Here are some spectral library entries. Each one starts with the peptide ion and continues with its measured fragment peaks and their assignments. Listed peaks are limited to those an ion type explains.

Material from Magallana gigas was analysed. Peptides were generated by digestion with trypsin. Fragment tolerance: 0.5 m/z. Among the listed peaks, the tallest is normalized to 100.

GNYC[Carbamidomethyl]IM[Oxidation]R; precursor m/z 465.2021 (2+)
155.03 <4> [b2-NH3]
172.10 <16> [b2]
175.13 <13> [y1]
335.21 <6> [b3]
379.83 <39> [y5^2]
435.42 <11> [y3]
456.47 <100> [precursor-H2O^2]
591.24 <4> [b5-NH3]
595.32 <14> [y4]
596.42 <3> [y4 isotope]
738.30 <9> [b6-NH3]
739.34 <3> [b6-NH3 isotope]
755.33 <7> [b6]
758.36 <47> [y5]
759.36 <7> [y5 isotope]
P(correct): 0.99

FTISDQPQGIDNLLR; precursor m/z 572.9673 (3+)
249.18 <6> [b2]
288.30 <7> [y2]
344.26 <6> [b3-H2O]
459.45 <13> [b8^2]
487.88 <19> [b9^2]
513.43 <100> [y9^2]
515.41 <13> [y4]
544.43 <17> [b10^2]
630.41 <48> [y5]
631.37 <14> [y5 isotope]
674.36 <17> [b6-H2O]
678.54 <17> [y12^2]
692.34 <36> [b6]
693.36 <16> [b6 isotope]
715.61 <21> [b13^2]
735.05 <32> [y13^2]
743.52 <8> [y6]
789.47 <11> [b7]
800.51 <36> [y7]
801.52 <15> [y7 isotope]
917.44 <7> [b8]
974.42 <12> [b9]
P(correct): 0.99

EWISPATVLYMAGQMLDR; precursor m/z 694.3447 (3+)
290.21 <26> [y2]
403.30 <12> [y3]
411.23 <20> [b3-H2O]
412.27 <4> [b3-H2O isotope]
498.21 <31> [b4-H2O]
534.23 <18> [y4]
535.32 <6> [y4 isotope]
571.93 <13> [b10-H2O^2]
581.02 <26> [b10^2]
637.44 <10> [b11-H2O^2]
646.55 <19> [b11^2]
662.34 <14> [y5]
663.28 <5> [y5 isotope]
673.00 <30> [b12-H2O^2]
682.24 <44> [b12^2]
719.36 <71> [y6]
720.39 <17> [y6 isotope]
767.37 <5> [b7-H2O]
774.64 <18> [b14^2 or y14-H2O^2]
783.63 <80> [y14^2]
790.41 <30> [y7]
791.48 <8> [y7 isotope]
827.15 <100> [y15^2]
831.08 <11> [b15-H2O^2]
840.21 <36> [b15^2]
883.31 <23> [y16^2]
887.68 <21> [b16-H2O^2]
896.67 <60> [b16^2]
921.41 <15> [y8]
922.47 <5> [y8 isotope]
979.48 <7> [b9-H2O]
980.53 <5> [b9-H2O isotope]
997.54 <8> [b9]
998.54 <5> [b9 isotope]
1084.54 <9> [y9]
1085.55 <6> [y9 isotope]
1160.66 <11> [b10]
1161.57 <4> [b10 isotope]
P(correct): 0.99

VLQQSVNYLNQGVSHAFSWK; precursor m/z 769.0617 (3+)
341.32 <5> [b3]
469.42 <4> [b4]
556.44 <7> [b5]
630.99 <15> [y11^2]
687.13 <33> [y12^2]
698.61 <61> [y18^3]
736.08 <23> [y19^3]
751.53 <26> [b7-H2O]
826.13 <69> [y14^2]
875.71 <49> [y15^2]
919.22 <89> [y16^2]
961.39 <4> [y8]
983.25 <100> [y17^2]
1018.45 <8> [y9]
1047.25 <63> [y18^2]
P(correct): 0.99

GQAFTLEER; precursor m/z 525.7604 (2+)
169.05 <6> [b2-NH3]
175.17 <4> [y1]
186.06 <21> [b2]
257.16 <17> [b3]
304.26 <9> [y2]
404.28 <13> [b4]
433.28 <22> [y3 or y7^2]
487.26 <6> [b5-H2O]
505.12 <15> [b5]
506.26 <3> [b5 isotope]
516.53 <100> [precursor-H2O^2]
546.29 <18> [y4]
547.29 <5> [y4 isotope]
600.28 <6> [b6-H2O]
618.34 <8> [b6]
647.34 <40> [y5]
648.36 <13> [y5 isotope]
730.38 <3> [b7-NH3]
747.38 <6> [b7]
794.42 <52> [y6]
795.41 <18> [y6 isotope]
847.40 <4> [y7-H2O]
865.45 <75> [y7]
866.46 <29> [y7 isotope]
876.43 <3> [b8]
P(correct): 0.90